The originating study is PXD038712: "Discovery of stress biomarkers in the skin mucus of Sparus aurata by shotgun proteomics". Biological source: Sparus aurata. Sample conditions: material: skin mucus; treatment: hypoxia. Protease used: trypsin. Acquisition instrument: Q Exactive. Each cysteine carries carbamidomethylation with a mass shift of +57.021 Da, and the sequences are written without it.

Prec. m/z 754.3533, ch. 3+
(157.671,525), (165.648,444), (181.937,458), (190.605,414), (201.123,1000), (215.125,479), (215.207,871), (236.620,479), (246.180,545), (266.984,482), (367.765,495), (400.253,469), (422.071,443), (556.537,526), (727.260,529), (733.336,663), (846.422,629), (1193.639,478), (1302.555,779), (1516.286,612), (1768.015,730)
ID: DITDLHETFDDIINEEDVK, probability 0.60 or none of these, probability 0.40
Neutral mass: 2260.038 Da
Peak assignments: y(2) = 246.18 | y(6) = 733.34 | y(7) = 846.42 | b(11) = 1302.56 | y(4)-H2O²⁺ = 236.62 | a(2) = 201.12